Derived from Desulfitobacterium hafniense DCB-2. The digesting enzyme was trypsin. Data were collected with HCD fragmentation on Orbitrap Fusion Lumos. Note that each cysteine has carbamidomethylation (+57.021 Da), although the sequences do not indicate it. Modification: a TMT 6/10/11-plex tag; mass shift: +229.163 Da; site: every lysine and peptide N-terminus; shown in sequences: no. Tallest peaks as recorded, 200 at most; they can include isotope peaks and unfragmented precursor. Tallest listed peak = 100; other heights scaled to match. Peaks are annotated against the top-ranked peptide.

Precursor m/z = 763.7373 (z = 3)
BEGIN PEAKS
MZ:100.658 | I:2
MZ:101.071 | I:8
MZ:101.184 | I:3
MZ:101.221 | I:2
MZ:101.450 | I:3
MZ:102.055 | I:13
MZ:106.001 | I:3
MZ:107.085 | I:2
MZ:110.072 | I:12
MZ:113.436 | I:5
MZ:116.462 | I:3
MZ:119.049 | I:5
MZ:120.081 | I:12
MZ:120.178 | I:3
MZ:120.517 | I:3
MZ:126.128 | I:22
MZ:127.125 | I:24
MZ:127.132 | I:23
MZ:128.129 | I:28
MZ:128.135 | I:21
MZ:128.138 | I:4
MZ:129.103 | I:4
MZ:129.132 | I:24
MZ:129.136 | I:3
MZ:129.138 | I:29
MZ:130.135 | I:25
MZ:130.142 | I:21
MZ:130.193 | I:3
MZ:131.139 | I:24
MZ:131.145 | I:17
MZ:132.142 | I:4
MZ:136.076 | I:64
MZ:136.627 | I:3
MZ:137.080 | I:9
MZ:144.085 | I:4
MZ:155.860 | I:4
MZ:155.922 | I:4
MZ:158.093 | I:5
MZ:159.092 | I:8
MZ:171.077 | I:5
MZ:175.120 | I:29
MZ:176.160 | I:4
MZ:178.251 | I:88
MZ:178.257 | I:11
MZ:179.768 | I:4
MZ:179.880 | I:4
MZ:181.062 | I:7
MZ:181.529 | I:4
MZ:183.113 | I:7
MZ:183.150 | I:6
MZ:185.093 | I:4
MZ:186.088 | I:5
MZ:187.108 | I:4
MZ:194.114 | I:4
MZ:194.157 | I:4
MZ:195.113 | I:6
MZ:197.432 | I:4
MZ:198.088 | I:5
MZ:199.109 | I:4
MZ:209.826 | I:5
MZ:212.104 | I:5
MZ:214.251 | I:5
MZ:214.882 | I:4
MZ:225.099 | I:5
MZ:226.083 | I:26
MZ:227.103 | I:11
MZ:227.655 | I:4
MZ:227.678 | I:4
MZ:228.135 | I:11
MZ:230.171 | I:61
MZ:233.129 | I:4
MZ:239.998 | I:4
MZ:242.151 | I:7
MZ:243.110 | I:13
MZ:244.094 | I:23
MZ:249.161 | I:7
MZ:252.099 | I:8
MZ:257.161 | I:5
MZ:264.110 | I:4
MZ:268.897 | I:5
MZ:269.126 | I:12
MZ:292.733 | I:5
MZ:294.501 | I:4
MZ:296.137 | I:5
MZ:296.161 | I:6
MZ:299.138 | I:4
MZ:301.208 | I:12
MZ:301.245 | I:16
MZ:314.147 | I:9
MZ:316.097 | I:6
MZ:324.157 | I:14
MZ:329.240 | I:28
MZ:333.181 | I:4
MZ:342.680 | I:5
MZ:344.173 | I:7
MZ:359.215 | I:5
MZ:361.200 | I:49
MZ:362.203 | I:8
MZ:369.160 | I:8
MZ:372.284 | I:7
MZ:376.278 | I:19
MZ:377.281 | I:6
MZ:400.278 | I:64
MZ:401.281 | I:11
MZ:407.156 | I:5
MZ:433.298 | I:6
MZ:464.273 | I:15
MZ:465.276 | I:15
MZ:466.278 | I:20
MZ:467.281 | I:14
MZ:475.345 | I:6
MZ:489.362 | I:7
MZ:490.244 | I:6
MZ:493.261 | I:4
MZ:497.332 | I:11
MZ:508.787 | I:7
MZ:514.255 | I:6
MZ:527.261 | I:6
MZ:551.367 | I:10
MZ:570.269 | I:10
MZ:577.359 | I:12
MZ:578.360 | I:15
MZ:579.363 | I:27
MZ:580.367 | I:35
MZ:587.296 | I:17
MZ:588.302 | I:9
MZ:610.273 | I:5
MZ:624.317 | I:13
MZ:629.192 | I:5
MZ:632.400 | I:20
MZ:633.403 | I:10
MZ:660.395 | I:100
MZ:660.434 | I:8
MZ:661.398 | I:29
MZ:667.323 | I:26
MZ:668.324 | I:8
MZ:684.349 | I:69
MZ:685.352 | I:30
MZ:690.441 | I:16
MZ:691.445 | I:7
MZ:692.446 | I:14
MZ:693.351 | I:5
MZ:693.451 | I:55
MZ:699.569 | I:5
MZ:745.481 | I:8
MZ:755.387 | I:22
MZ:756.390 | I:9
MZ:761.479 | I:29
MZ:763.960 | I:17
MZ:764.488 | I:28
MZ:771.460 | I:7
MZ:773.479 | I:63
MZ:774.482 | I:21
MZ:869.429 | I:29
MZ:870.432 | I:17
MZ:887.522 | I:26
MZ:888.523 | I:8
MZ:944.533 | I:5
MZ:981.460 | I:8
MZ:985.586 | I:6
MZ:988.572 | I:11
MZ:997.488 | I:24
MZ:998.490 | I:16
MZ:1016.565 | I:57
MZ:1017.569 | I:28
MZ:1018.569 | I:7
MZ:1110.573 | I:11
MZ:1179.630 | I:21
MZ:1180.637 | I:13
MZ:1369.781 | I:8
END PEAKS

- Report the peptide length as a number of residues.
  17 amino acid residues.

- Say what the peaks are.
  y1 = 175.120, y2 = 361.200, y3 = 490.244, y4 = 587.296, y5 = 684.349, y5^2+ = 342.680, y6 = 755.387, y7 = 869.429, y8 = 997.488, y9 = 1110.573, b1 = 329.240, b2 = 400.278, b3 = 497.332, b4 = 660.395, b5 = 773.479, b6 = 887.522, b7 = 1016.565, b8 = 1179.630, y1-NH3 = 158.093, y2-NH3 = 344.173, y4-NH3 = 570.269, y5-NH3 = 667.323, a1 = 301.245, a2 = 372.284, a4 = 632.400, a5 = 745.481, a7 = 988.572, NA internal = 186.088, PP internal = 195.113, PE-CO internal = 199.109, NE-H2O internal = 226.083, PE internal = 227.103, IN internal = 228.135, IQ internal = 242.151, QN internal = 243.110, NE internal = 244.094, QNA internal = 314.147, PPE internal = 324.157, NEY internal = 407.156, immonium Q = 101.071, immonium E = 102.055, immonium Y = 136.076, immonium W = 159.092, cleaved tag = 230.171, reporter = 126.128, reporter = 127.125, reporter = 127.132, reporter = 128.129, reporter = 128.135, reporter = 128.138, reporter = 129.132, reporter = 129.136, reporter = 129.138, reporter = 130.135, reporter = 130.142, reporter = 131.139, reporter = 131.145, reporter iso1 = 132.142, immonium Y iso1 = 137.080, y2 iso1 = 362.203, b2 iso1 = 401.281, y4 iso1 = 588.302, a4 iso1 = 633.403, b4 iso1 = 661.398, y5-NH3 iso1 = 668.324, y5 iso1 = 685.352, y6 iso1 = 756.390, b5 iso1 = 774.482, y7 iso1 = 870.432, b6 iso1 = 888.523, y8 iso1 = 998.490, b7 iso1 = 1017.569, b7 iso2 = 1018.569, b8 iso1 = 1180.637

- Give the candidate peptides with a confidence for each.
  VAPYINEYIQNAPPEWR
P(correct): 99%

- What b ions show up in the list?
  b1, b2, b3, b4, b5, b6, b7 and b8.

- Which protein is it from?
  Uncharacterized protein (Dhaf_3062, B8G024), residues 300 to 316.